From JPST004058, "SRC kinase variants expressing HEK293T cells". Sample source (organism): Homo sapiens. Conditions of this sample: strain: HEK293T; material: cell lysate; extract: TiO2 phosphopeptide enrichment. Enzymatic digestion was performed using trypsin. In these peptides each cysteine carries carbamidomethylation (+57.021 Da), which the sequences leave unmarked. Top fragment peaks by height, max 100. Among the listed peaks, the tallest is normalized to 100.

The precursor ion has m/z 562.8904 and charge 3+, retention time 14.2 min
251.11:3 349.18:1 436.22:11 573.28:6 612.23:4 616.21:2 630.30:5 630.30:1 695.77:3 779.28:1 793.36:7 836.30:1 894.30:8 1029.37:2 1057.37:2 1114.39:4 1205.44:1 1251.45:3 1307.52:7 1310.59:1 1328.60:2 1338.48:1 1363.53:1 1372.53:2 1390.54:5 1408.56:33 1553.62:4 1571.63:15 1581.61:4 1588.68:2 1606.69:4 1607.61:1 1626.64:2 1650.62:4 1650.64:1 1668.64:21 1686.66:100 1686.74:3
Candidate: DY(ph)TYRDYGHSSSR [toss-up] or DYTY(ph)RDYGHSSSR [toss-up]
Neutral mass: 1685.649 Da
Peak labels (best match): 349.18 = y3+ | 436.22 = y4+ | 573.28 = y5+ | 630.30 = y6+ | 779.28 = b5+ | 793.36 = y7+ | 894.30 = b6+ | 1029.37 = a7+ | 1057.37 = b7+ | 1114.39 = b8+ | 1251.45 = b9+ | 1310.59 = y11-H2O+ | 1328.60 = y11+ | 1338.48 = b10+ | 1553.62 = y12-H2O+ | 1571.63 = y12+ | 1686.66 = p+